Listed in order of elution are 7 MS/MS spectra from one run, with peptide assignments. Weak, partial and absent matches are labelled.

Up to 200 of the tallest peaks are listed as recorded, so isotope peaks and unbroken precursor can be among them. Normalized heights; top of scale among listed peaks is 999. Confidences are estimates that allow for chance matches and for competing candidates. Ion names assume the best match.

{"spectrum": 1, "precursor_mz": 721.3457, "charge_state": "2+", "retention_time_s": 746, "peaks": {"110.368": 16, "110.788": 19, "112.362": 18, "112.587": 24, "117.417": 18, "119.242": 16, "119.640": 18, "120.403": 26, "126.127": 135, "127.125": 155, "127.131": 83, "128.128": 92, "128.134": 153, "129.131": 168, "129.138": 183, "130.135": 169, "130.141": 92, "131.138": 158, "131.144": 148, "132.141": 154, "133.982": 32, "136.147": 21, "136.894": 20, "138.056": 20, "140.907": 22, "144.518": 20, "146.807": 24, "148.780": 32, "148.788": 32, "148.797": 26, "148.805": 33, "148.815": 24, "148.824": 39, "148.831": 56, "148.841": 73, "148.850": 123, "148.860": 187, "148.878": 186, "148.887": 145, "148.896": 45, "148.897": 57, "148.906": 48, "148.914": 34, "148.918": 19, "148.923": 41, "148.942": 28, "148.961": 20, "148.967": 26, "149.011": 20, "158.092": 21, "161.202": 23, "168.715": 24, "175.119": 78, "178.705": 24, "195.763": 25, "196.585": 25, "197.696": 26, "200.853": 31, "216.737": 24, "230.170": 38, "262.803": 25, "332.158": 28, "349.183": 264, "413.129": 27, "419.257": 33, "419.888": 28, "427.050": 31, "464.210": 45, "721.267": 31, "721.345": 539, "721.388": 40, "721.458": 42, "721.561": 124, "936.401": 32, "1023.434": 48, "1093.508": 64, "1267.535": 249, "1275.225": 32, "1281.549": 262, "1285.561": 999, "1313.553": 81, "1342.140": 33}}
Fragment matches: 175.119 = y1 +R, 349.183 = y3 +SS, 464.210 = y4 +D, 936.401 = y8, 1023.434 = y9 +S, 419.257 = b1 +[TMTpro]-N, 1093.508 = b7, 158.092 = y1-NH3, 332.158 = y3-NH3, 721.345 = parent^2, 126.127 = reporter, 127.125 = reporter, 127.131 = reporter, 128.128 = reporter, 128.134 = reporter, 129.131 = reporter, 129.138 = reporter, 130.135 = reporter, 130.141 = reporter, 131.138 = reporter, 131.144 = reporter, 132.141 = reporter
Assignment: [TMTpro]-NSSQQEDSSR
Conf.: 90%
Not ruled out: nothing close
Modified residues: a TMTpro tag on the N-terminus
Theoretical neutral mass: 1440.6766 Da
Bond coverage: 5 of 9

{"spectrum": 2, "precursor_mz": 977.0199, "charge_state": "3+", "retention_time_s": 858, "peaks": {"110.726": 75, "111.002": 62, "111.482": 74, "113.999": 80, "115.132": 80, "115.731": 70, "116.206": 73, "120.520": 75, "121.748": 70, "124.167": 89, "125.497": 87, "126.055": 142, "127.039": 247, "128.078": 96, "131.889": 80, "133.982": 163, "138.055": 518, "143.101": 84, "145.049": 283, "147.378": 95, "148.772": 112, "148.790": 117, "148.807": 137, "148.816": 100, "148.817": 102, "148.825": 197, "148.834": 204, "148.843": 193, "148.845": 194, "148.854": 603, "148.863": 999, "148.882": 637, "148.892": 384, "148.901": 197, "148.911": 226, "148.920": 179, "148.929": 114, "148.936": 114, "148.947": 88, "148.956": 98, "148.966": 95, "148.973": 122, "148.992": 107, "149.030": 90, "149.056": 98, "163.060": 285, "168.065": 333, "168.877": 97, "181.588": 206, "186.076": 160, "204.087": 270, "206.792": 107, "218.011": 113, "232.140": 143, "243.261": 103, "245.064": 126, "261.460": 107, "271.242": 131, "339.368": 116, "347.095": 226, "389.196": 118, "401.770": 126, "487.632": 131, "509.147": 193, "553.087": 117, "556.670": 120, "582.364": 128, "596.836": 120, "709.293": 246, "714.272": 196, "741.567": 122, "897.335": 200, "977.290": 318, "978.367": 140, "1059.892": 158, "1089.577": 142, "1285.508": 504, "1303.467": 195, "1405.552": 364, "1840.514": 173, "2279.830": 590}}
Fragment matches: none
Assignment: no peptide assigned

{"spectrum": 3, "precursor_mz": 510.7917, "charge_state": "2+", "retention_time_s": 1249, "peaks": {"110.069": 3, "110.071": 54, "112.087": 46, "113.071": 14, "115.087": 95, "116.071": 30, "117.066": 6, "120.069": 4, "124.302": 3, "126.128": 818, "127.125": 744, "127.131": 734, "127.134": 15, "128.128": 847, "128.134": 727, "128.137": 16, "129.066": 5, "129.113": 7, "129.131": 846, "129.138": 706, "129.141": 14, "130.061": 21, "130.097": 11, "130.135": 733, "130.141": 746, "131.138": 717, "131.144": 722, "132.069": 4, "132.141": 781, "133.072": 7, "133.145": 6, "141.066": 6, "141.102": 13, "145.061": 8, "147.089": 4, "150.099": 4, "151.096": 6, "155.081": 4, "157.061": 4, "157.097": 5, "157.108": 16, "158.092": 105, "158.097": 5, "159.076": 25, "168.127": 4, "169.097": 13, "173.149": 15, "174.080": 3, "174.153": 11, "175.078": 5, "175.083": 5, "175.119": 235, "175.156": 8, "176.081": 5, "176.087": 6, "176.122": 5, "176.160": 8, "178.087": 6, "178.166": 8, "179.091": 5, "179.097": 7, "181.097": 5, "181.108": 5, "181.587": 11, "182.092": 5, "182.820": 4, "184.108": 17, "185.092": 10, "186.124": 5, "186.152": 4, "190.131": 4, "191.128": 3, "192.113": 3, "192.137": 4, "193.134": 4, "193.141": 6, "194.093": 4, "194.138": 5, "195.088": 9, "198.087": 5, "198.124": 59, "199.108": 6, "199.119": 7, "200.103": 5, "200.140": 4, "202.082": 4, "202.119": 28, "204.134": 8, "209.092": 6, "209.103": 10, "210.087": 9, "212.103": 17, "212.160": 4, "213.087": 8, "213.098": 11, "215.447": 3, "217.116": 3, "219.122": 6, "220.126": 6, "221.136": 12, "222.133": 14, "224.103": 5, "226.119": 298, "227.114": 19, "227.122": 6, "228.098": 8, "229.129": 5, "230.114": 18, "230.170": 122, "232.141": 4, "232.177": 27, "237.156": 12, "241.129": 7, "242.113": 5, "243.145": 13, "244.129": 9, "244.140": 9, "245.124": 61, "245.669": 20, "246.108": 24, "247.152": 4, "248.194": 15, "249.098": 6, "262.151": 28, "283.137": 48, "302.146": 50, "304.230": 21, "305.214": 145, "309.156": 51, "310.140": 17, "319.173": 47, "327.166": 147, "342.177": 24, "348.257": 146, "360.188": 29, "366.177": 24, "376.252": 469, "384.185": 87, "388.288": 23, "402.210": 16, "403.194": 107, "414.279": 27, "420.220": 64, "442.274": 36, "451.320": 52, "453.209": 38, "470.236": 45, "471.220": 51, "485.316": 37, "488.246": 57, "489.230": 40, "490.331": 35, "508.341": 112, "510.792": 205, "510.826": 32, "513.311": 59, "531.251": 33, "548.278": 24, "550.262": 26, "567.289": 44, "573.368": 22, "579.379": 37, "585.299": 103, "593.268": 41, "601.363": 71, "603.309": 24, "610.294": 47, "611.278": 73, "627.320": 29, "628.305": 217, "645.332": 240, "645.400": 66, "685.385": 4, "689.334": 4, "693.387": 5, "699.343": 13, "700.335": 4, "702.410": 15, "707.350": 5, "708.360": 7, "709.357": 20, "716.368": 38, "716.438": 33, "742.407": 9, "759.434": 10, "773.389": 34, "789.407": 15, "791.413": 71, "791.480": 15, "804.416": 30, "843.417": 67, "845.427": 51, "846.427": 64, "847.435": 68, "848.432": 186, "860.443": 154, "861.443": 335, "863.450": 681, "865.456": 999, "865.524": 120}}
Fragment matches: 175.119 = y1 +R, 262.151 = y2 +S, 319.173 = y3 +G, 420.220 = y4 +T, 548.278 = y5 +Q, 645.332 = y6 +P, 376.252 = b1 +[TMTpro]-A, 601.363 = b3 +PQ, 702.410 = b4 +T, 759.434 = b5 +G, 157.108 = y1-H2O, 158.092 = y1-NH3, 244.140 = y2-H2O, 245.124 = y2-NH3, 302.146 = y3-NH3, 402.210 = y4-H2O, 403.194 = y4-NH3, 531.251 = y5-NH3, 627.320 = y6-H2O, 628.305 = y6-NH3, 685.385 = b4-NH3, 742.407 = b5-NH3, 348.257 = a1, 573.368 = a3, 510.792 = parent^2, 228.098 = TGS-H2O internal, 246.108 = TGS internal, 309.156 = PQT-H2O internal, 327.166 = PQT internal, 384.185 = PQTG internal, 471.220 = PQTGS internal, 112.087 = R-NH3 immonium, 129.113 = R immonium, 305.214 = cleaved tag, 126.128 = reporter, 127.125 = reporter, 127.131 = reporter, 127.134 = reporter, 128.128 = reporter, 128.134 = reporter, 128.137 = reporter, 129.131 = reporter, 129.138 = reporter, 129.141 = reporter, 130.135 = reporter, 130.141 = reporter, 131.138 = reporter, 131.144 = reporter, 132.141 = reporter, 133.145 = reporter
Assignment: [TMTpro]-APQTGSR
Conf.: 99%
Not ruled out: nothing close
Modified residues: a TMTpro tag on the N-terminus
Theoretical neutral mass: 1019.5684 Da
Bond coverage: 6 of 6

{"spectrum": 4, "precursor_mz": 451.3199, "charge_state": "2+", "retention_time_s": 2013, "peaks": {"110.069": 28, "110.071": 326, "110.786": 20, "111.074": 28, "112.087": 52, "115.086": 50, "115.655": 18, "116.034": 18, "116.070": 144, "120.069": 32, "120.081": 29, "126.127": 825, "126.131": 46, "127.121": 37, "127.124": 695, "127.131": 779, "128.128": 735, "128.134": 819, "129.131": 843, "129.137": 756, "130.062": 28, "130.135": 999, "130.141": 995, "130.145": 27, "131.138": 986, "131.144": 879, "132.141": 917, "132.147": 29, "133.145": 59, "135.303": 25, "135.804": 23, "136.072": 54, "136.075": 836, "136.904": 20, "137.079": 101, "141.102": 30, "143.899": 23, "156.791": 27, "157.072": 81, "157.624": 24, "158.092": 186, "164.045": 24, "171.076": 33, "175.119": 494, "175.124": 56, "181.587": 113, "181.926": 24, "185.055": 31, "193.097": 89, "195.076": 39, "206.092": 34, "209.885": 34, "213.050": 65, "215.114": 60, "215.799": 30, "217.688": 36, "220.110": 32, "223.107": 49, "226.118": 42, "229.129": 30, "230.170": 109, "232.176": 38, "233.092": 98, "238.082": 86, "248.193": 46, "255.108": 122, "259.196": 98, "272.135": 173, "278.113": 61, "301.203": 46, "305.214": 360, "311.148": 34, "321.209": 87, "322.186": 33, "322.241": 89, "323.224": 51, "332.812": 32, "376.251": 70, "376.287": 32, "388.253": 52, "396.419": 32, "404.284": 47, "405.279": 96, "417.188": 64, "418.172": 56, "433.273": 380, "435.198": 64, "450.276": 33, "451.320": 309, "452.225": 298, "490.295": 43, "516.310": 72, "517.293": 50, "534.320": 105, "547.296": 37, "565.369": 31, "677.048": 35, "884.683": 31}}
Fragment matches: none
Assignment: unidentified

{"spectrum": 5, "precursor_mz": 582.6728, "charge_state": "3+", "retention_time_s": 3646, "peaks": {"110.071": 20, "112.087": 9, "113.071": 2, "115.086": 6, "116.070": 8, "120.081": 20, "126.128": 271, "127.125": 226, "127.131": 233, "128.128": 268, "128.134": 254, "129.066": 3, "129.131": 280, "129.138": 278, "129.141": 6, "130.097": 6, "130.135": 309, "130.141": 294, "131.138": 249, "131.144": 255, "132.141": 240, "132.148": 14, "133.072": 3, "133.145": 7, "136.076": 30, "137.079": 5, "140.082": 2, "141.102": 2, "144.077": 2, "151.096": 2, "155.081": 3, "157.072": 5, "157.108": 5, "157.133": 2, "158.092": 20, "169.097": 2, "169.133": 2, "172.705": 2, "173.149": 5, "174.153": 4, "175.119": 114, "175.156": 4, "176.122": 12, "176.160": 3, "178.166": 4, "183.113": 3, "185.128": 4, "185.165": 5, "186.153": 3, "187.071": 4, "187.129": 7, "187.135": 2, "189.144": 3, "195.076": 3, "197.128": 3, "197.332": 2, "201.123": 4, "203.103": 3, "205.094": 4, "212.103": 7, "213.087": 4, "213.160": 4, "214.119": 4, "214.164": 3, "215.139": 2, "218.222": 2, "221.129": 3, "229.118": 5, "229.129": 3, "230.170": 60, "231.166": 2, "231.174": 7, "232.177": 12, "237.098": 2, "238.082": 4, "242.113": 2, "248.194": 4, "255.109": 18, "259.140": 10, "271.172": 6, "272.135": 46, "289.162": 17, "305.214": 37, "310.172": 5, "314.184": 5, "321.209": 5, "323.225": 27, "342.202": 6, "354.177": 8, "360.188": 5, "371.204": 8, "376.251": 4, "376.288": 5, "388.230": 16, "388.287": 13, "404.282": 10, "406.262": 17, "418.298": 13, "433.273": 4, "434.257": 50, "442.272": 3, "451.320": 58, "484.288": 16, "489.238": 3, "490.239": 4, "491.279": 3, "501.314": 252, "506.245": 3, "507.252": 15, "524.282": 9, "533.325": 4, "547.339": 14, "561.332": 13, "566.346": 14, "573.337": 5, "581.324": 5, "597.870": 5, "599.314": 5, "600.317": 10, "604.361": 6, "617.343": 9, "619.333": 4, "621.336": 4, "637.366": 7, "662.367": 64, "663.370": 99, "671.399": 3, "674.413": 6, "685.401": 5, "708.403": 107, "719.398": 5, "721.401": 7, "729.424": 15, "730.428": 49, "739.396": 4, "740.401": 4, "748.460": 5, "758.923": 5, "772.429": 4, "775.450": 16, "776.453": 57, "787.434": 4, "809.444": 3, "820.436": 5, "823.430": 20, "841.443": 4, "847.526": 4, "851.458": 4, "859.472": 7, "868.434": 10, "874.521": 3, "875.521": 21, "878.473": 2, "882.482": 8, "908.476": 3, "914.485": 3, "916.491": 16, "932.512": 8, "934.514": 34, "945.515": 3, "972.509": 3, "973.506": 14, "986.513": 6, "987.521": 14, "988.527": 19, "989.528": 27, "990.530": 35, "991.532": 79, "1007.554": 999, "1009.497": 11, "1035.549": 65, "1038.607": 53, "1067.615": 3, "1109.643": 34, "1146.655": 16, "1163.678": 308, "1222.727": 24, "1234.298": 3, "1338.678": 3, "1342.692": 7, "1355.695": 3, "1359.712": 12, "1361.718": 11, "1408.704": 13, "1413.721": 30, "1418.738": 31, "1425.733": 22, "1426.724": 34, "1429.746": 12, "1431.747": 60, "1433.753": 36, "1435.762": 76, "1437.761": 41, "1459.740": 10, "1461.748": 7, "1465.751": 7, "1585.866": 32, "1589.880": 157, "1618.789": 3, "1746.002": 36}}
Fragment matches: 175.119 = y1 +R, 524.282 = y4 +FTT, 637.366 = y5 +L, 708.403 = y6 +A, 823.430 = y7 +D, 1009.497 = y9 +GE, 1038.607 = b4, 1109.643 = b5 +A, 1222.727 = b6 +L, 685.401 = b7^2 +F, 157.108 = y1-H2O, 158.092 = y1-NH3, 259.140 = y2-NH3, 360.188 = y3-NH3, 507.252 = y4-NH3, 1746.002 = parent, 112.087 = R-NH3 immonium, 120.081 = F immonium, 305.214 = cleaved tag, 126.128 = reporter, 127.125 = reporter, 127.131 = reporter, 128.128 = reporter, 128.134 = reporter, 129.131 = reporter, 129.138 = reporter, 129.141 = reporter, 130.135 = reporter, 130.141 = reporter, 131.138 = reporter, 131.144 = reporter, 132.141 = reporter, 132.148 = reporter, 133.145 = reporter, 176.122 = y1 13C
Assignment: [TMTpro]-K[TMTpro]GEDALFTTR
Conf.: 90%
Not ruled out: nothing close
Modified residues: a TMTpro tag on the N-terminus and a TMTpro tag on K1
Theoretical neutral mass: 1744.9969 Da
Bond coverage: 7 of 9
Apparently also in the isolation window: [TMTpro]-EIDLVNR (2+, m/z 581.84): 289.162 = y2, 388.230 = y3, 501.314 = y4, 547.339 = b2, 662.367 = b3, 729.424 = y6, 775.450 = b4, 874.521 = b5

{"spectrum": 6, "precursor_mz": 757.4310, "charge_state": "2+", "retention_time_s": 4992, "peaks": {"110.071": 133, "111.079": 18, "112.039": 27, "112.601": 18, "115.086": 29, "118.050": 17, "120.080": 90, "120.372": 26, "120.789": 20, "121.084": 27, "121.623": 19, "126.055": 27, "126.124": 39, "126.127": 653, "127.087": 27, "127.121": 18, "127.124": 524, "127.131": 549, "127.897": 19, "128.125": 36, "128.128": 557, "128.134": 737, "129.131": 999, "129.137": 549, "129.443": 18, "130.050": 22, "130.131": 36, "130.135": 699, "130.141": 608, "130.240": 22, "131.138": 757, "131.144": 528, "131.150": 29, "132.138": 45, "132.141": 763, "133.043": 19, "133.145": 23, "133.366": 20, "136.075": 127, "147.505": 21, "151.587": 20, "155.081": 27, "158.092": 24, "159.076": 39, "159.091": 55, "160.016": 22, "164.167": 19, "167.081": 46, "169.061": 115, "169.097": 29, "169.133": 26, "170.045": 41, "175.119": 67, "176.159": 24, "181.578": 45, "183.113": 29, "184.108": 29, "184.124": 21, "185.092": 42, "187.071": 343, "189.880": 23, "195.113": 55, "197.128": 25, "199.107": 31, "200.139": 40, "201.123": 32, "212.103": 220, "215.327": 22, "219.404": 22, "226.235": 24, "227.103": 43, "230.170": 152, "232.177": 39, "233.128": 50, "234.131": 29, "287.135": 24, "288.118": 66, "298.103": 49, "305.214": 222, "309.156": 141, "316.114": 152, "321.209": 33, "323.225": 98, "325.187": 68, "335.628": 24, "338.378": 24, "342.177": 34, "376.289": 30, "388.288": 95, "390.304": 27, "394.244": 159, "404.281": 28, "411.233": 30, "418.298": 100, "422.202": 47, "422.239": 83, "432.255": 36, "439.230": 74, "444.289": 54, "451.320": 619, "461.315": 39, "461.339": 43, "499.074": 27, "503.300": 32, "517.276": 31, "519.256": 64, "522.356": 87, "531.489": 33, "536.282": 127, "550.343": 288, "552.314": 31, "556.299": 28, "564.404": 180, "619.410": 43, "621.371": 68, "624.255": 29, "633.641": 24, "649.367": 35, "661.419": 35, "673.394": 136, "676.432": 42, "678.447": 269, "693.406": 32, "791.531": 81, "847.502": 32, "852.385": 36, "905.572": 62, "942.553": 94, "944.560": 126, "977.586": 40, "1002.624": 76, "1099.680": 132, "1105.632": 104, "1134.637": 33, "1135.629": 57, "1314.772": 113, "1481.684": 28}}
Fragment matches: 451.320 = y1 +K[TMTpro], 564.404 = y2 +I, 678.447 = y3 +N, 791.531 = y4 +I, 905.572 = y5 +N, 1002.624 = y6 +P, 1099.680 = y7 +P, 550.343 = y7^2, 187.071 = b2 +[Acetyl]-SG, 316.114 = b3 +E, 661.419 = y3-NH3, 169.061 = b2-H2O, 298.103 = b3-H2O, 159.076 = a2, 288.118 = a3, 309.156 = PPN internal, 325.187 = PNI internal, 342.177 = NIN internal, 422.239 = PPNI internal, 439.230 = PNIN internal, 536.282 = PPNIN internal, 552.314 = PNINI internal, 649.367 = PPNINI internal, 305.214 = cleaved tag, 126.124 = reporter, 126.127 = reporter, 127.121 = reporter, 127.124 = reporter, 127.131 = reporter, 128.125 = reporter, 128.128 = reporter, 128.134 = reporter, 129.131 = reporter, 129.137 = reporter, 130.131 = reporter, 130.135 = reporter, 130.141 = reporter, 131.138 = reporter, 131.144 = reporter, 131.150 = reporter, 132.138 = reporter, 132.141 = reporter, 133.145 = reporter
Assignment: [Acetyl]-SGEVPPNINIK[TMTpro]
Conf.: 99%
Not ruled out: nothing close
Modified residues: acetylation on the N-terminus and a TMTpro tag on K11
Theoretical neutral mass: 1512.8472 Da
Bond coverage: 9 of 10

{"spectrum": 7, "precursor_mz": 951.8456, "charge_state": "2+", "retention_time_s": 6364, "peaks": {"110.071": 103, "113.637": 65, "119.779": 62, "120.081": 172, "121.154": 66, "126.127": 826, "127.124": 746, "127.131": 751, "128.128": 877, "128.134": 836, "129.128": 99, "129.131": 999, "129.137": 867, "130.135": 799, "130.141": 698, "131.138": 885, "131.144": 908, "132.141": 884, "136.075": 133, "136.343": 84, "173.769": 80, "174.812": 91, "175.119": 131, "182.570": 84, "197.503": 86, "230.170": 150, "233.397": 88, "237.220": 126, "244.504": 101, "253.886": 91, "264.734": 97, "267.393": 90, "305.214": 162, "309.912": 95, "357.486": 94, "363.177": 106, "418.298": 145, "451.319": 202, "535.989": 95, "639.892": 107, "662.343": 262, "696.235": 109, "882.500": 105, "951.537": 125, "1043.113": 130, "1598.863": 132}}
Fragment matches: none
Assignment: unknown

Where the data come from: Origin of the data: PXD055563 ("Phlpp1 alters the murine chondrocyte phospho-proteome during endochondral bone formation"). The sample is from Mus musculus. The sample was digested using trypsin. Instrument of acquisition: Orbitrap Fusion Lumos.